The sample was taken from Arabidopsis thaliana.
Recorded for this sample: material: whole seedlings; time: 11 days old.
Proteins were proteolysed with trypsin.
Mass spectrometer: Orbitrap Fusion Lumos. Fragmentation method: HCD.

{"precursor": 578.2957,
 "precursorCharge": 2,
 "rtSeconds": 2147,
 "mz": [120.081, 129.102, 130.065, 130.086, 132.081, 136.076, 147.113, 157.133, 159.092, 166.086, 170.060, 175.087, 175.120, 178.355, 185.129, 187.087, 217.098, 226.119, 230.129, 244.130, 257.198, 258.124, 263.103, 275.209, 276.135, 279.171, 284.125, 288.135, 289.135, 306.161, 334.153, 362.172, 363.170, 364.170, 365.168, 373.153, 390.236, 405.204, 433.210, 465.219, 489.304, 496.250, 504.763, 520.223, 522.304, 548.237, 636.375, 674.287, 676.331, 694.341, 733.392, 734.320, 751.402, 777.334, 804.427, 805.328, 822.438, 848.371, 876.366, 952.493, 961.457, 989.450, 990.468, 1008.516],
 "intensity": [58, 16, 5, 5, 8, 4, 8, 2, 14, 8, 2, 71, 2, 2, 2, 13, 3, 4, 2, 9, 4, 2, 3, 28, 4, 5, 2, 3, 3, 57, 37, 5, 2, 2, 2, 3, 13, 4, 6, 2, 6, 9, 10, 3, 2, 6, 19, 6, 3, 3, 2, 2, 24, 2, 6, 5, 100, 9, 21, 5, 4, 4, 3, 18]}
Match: FWADFVDKK - 0.99
Molecular formula: C57H78N12O14 | Theoretical neutral mass: 1154.5760 Da | Error: +0.7 ppm | Cleavages seen: 8 of 8 | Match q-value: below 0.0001 | Order taken from the database: none
Fragment ions: y1+ 147.11; y2+ 275.21; y3+ 390.24; y4+ 489.30; y5+ 636.38; y6+ 751.40; y7+ 822.44; y8+ 1008.52; y8++ 504.76; b2+ 334.15; b4+ 520.22; y1-H2O+ 129.10; y1-NH3+ 130.09; y2-H2O+ 257.20; y6-H2O+ 733.39; y7-H2O+ 804.43; y8-NH3++ 496.25; a2+ 306.16; internal-WA-CO 230.13; internal-DK 244.13; internal-WA 258.12; internal-DF 263.10; internal-DFV 362.17; internal-WAD 373.15; internal-ADFV 433.21; immonium F 120.08; immonium W 159.09